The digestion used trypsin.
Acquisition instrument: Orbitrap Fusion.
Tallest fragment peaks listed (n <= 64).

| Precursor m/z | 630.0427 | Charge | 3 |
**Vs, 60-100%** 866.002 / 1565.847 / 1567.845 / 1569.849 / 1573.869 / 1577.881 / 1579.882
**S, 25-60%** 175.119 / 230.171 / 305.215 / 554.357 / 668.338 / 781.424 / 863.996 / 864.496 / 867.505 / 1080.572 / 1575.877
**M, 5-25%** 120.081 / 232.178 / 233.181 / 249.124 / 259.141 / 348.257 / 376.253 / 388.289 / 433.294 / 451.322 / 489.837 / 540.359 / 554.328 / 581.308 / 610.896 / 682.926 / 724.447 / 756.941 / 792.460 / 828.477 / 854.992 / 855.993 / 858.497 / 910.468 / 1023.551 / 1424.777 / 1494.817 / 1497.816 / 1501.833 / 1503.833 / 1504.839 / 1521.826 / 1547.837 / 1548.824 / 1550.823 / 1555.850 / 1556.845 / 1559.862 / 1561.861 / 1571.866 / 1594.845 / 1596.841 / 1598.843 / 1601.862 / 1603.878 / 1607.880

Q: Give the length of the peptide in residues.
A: 12 residues.

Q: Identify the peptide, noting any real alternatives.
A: (tmtpro)-AK(tmtpro)GLEISGTFTR
Estimated probability: 99%
Alternatives: none found

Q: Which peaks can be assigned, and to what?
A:
mz,ion
120.081,immonium F
175.119,y1
259.141,y2-NH3
305.215,whole tag
348.257,a1
376.253,b1
433.294,b3++
489.837,b4++
554.357,b5++
581.308,y5
610.896,b6++
668.338,y6
682.926,b8++
724.447,b9-H2O++
756.941,y11++
781.424,y7
910.468,y8
1023.551,y9
1080.572,y10